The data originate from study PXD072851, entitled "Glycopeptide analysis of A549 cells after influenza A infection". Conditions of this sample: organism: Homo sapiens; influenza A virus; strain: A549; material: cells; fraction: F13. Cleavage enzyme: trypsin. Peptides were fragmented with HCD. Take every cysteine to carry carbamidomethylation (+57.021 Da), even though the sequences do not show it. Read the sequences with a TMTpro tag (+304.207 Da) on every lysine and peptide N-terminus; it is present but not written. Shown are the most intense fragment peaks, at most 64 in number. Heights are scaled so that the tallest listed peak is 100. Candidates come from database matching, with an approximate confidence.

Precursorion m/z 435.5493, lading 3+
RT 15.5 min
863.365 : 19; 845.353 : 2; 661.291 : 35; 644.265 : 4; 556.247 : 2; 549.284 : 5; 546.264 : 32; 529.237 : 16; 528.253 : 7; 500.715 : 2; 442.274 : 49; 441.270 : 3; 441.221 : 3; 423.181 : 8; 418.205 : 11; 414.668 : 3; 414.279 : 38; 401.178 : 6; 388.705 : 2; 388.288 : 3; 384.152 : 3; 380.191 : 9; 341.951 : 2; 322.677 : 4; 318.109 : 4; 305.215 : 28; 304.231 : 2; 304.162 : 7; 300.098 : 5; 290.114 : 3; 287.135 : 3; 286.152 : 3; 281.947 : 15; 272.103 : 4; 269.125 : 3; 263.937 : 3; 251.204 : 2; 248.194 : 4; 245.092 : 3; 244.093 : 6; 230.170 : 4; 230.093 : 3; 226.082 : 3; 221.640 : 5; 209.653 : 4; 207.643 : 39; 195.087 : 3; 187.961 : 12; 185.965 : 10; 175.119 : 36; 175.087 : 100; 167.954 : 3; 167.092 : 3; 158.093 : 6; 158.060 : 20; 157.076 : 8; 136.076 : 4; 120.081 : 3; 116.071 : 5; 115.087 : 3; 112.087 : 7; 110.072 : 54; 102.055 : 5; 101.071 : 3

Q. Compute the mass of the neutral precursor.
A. Computed: 1303.626 Da. Method: (m/z − 1.00728) × 3.

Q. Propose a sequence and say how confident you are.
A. HW[+15.9949]DQNER
Probability correct: 0.90

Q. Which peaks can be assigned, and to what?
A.
ion	m/z
immonium Q	101.071
immonium E	102.055
immonium H	110.072
immonium R-NH3	112.087
y1-NH3	158.093
y1	175.119
b1²⁺	221.640
internal-DQ	244.093
y2-H2O	286.152
y2-NH3	287.135
internal-W[+15.9949]D-CO	290.114
y2	304.162
cleaved tag	305.215
internal-W[+15.9949]D	318.109
b2²⁺	322.677
b3²⁺	380.191
y3-NH3	401.178
a1	414.279
y3	418.205
y6-H2O²⁺	423.181
b1	442.274
y4-H2O	528.253
y4-NH3	529.237
y4	546.264
y5-NH3	644.265
y5	661.291
y6-H2O	845.353
y6	863.365

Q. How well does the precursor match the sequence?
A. The m/z calculates to 435.5483, so the error is +2.3 ppm.